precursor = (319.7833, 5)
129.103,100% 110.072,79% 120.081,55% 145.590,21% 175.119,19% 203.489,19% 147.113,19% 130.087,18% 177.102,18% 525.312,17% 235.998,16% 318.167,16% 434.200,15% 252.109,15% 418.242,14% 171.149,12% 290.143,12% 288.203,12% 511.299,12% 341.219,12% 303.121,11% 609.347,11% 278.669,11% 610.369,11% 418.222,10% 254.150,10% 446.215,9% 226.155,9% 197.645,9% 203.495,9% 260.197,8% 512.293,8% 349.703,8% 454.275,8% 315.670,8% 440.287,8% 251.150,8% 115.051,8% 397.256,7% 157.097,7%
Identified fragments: 147.113 (y1), 260.197 (y2), 397.256 (y3), 511.299 (y4), 610.369 (y5), 418.242 (y7²⁺), 129.103 (y1-H2O), 130.087 (y1-NH3), 252.109 (GGH internal), 446.215 (PPGGH internal), 110.072 (H immonium)
Putative IDs:
1) VKPPGGHSPQVNHLK, good, 90%
Mods: none; Precursor mass error: +3.9 ppm; Explained intensity: 43%; Bonds covered: 6 of 14; Source protein: Zinc finger protein 592 (ZNF592, Q92610); Order not fixed by the main ion series: V1-S8, P9-Q10

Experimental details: The sample derives from Homo sapiens. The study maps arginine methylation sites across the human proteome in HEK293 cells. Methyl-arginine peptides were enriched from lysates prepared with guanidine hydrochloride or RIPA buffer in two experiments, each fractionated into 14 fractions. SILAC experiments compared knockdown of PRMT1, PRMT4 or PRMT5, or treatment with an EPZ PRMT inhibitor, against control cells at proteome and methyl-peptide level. The sample: strain: HEK293; material: cells; method: SILAC labelling; fraction: 02. Enzyme used for proteolysis: trypsin. Fragmentation: HCD.